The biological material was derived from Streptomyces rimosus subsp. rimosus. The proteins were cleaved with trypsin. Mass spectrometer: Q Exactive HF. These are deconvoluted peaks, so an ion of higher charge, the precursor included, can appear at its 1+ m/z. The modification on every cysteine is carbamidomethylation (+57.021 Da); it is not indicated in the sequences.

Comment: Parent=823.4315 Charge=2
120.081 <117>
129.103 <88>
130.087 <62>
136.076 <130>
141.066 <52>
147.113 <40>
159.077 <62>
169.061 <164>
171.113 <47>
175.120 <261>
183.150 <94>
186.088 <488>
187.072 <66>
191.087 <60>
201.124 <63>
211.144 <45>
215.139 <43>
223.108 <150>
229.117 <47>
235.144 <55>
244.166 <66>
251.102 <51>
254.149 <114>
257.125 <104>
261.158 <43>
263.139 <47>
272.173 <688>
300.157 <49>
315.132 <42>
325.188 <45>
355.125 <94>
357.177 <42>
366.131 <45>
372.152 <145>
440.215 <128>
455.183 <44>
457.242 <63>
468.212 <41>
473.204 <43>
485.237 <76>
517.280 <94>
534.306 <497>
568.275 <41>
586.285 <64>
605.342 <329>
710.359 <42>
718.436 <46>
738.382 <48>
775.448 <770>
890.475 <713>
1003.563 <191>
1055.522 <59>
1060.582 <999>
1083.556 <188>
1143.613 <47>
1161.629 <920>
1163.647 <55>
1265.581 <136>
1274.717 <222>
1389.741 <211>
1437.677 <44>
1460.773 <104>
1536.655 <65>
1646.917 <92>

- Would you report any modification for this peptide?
  Modifications to report: none.

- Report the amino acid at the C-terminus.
  It is arginine (R).

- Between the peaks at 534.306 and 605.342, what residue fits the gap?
  Observed 71.036, residue mass 71.037, matched to alanine (A).

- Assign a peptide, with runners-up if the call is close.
  GQADLTGIDGLAPYVR
Est. probability: 0.99

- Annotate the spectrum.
  136.076 is imm. Y; 141.066 is internal-TG-H2O; 159.077 is internal-TG; 169.061 is b2-NH3; 171.113 is internal-GI; 175.120 is y1; 186.088 is b2; 187.072 is internal-AD; 201.124 is internal-DL-CO; 215.139 is internal-LT; 229.117 is internal-DL; 235.144 is internal-YV-CO; 257.125 is b3; 263.139 is internal-YV; 300.157 is internal-ADL; 315.132 is internal-QAD; 355.125 is b4-NH3; 357.177 is internal-DGLA; 372.152 is b4; 457.242 is a5; 468.212 is b5-NH3; 485.237 is b5; 517.280 is y4-NH3; 534.306 is y4; 568.275 is b6-H2O; 586.285 is b6; 605.342 is y5; 738.382 is b8-H2O; 775.448 is y7; 890.475 is y8; 1003.563 is y9; 1060.582 is y10; 1143.613 is y11-H2O; 1161.629 is y11; 1274.717 is y12; 1389.741 is y13; 1460.773 is y14

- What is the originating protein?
  Arginase (rocF, A0ABY3YWL7), residues 154 to 169.

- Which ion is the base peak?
  The peak at m/z 1060.582 belongs to y10, i.e. the last 10 residues (GIDGLAPYVR), charge 1+.

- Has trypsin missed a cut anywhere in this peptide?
  Zero.

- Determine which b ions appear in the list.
  b2, b3, b4, b5 and b6.